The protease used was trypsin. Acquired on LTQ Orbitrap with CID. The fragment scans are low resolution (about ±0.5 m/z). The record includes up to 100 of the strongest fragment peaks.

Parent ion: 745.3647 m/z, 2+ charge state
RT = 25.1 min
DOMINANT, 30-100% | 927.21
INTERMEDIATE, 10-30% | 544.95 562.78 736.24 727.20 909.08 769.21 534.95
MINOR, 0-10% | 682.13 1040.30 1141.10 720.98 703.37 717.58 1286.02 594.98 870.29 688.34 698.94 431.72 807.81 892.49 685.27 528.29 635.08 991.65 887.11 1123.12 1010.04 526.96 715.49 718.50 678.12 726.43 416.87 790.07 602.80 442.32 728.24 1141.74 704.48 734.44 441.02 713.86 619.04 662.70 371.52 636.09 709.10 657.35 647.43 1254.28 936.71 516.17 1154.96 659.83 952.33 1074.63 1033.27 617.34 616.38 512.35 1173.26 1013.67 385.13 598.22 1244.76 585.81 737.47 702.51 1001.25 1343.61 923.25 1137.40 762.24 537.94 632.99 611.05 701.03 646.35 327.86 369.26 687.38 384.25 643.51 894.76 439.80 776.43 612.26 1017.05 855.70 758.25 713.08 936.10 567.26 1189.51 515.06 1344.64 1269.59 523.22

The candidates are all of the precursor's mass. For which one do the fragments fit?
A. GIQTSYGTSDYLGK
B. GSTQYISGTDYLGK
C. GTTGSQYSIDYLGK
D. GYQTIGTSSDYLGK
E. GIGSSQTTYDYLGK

Candidate D, GYQTIGTSSDYLGK. Per candidate, the matched b and y ions number 6 for A, 6 for B, 4 for C, 14 for D and 7 for E.

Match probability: 99%
Labelled peaks:
594.98: y_5
682.13: y_6
769.21: y_7
870.29: y_8
927.21: y_9
1040.30: y_10
1173.26: b_11
909.08: y_9-18
544.95: b_5-18
790.07: b_8-18
534.95: a_5
736.24: parent-18(2+)